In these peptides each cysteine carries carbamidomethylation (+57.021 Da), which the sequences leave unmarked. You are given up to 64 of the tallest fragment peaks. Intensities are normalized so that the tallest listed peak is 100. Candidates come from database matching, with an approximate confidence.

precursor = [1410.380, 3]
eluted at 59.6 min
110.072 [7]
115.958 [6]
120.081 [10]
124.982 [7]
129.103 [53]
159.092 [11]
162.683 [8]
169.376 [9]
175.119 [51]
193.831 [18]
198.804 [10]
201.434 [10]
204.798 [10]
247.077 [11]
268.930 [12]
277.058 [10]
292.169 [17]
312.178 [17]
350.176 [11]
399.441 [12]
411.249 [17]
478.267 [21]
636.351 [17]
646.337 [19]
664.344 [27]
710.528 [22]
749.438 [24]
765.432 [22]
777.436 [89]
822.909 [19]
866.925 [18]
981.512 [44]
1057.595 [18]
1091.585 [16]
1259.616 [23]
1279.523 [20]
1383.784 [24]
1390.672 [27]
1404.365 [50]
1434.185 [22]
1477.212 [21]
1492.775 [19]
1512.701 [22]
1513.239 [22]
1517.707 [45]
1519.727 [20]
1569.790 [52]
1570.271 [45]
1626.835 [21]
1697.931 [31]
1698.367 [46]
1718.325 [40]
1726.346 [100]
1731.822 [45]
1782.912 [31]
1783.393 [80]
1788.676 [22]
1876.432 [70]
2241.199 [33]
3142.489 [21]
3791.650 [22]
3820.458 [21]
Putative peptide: KYSVWIGGSILASLSTFQ[+0.9840]QMWISKQEYDESGPSIVHR
Match probability: 0.25
Alternatives: KYSVWIGGSILASLSTFQQ[+0.9840]MWISKQEYDESGPSIVHR (prob. 0.25); KYSVWIGGSILASLSTFQQMWISKQEYDESGPSIVHR selected as M+1 (prob. 0.25); KYSVWIGGSILASLSTFQQMWISKQ[+0.9840]EYDESGPSIVHR (prob. 0.15)
Measured neutral mass: 4228.118 Da
Peak assignments, assuming the first: {"777.436": "b6", "1783.393": "y32^2", "1876.432": "y33^2", "1569.790": "y27^2", "175.119": "y1", "1404.365": "p-H2O^3", "1731.822": "y15", "981.512": "y9", "1718.325": "y31-NH3^2", "664.344": "b5", "749.438": "a6", "1259.616": "y11", "1434.185": "y24^2", "1513.239": "y26^2", "765.432": "y7", "478.267": "b4", "822.909": "y14^2", "646.337": "b5-H2O", "411.249": "y3", "312.178": "y2", "636.351": "a5", "292.169": "b2", "1091.585": "b10", "159.092": "immonium W", "120.081": "immonium F", "110.072": "immonium H"}

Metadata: The sample material stems from Homo sapiens. The peptides come from proteins digested with trypsin. Fragmentation technique: HCD.